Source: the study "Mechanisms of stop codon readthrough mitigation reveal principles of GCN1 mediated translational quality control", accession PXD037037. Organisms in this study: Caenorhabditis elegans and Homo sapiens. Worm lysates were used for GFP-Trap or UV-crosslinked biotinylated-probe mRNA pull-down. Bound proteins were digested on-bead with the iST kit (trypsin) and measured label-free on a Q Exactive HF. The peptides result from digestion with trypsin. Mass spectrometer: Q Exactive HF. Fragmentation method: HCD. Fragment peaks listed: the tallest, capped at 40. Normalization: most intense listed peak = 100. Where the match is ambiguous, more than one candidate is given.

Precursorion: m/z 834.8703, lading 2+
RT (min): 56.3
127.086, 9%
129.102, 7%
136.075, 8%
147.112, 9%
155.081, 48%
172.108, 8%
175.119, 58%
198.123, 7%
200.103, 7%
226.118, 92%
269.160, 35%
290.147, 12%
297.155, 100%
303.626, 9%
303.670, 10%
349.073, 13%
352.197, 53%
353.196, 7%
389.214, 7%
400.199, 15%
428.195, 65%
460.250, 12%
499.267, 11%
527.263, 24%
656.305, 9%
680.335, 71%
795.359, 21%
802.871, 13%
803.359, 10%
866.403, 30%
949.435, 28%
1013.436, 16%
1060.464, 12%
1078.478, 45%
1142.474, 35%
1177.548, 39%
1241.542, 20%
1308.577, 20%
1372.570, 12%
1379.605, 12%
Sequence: PGAAMVEM[Oxidation]ADGYAVDR
Confidence: 99%
Elemental formula: C69H109N19O25S2
Calculated mass: 1667.7283 Da
Error: -1.4 ppm
Matched intensity: 85%
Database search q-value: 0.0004
Protein: Heterogeneous nuclear ribonucleoprotein L (HNRNPL, P14866)
Position in protein: 419-434
Observed mass: 1667.726 Da
Stretches of unproven order: P1-G2, G11-Y12
Fragment assignments: 127.086: a2 | 136.075: imm Y | 155.081: b2 | 175.119: y1 | 198.123: a3 | 200.103: int. GAA | 226.118: b3 | 269.160: a4 | 290.147: y2 | 297.155: b4 | 389.214: y3 | 400.199: a5 | 428.195: b5 | 460.250: y4 | 499.267: a6 | 527.263: b6 | 656.305: b7 | 680.335: y6 | 795.359: y7 | 802.871: prec-CH4SO²⁺ | 866.403: y8 | 949.435: y9-CH4SO | 1013.436: y9 | 1078.478: y10-CH4SO | 1142.474: y10 | 1177.548: y11-CH4SO | 1241.542: y11 | 1308.577: y12-CH4SO | 1379.605: b14